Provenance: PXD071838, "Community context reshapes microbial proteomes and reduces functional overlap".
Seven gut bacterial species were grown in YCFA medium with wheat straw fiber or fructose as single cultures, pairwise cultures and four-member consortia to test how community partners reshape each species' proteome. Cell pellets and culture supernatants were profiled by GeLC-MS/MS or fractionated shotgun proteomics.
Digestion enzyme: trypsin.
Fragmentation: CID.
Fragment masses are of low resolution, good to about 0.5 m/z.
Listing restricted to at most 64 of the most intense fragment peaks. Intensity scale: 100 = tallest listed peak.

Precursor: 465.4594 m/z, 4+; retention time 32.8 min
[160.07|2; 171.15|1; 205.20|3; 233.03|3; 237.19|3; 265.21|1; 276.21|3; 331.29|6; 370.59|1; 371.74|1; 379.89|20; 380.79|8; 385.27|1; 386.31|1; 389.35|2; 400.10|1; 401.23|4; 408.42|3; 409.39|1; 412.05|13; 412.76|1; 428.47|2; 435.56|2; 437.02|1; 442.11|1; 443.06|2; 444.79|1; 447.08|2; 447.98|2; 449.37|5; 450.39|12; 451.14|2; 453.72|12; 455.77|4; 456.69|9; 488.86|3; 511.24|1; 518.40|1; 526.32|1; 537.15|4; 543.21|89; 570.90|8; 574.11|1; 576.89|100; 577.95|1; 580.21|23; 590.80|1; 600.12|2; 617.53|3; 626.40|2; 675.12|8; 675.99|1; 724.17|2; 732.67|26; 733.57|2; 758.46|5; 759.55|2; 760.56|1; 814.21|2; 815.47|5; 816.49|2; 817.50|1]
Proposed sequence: MTYDDGEKEEYHLTK [very likely]
Mods: none
Molecular formula: C80H119N19O30S
Theoretical neutral mass: 1857.8091 Da
Precursor error: -0.3 ppm
Explained intensity: 65%
From protein: DNA-directed RNA polymerase subunit beta (rpoB, A0A1M5ZRY5)
Location: 722-736
Order not fixed by the main ion series: G6-E10, Y11-K15
Assigned peaks: 576.89 y14³⁺; 543.21 y13³⁺; 732.67 y12²⁺; 580.21 y9-H2O²⁺ or y9-NH3²⁺; 412.05 y10³⁺; 450.39 y11³⁺; 675.12 y11²⁺; 331.29 y5²⁺; 233.03 b2; 205.20 a2; 617.53 y10²⁺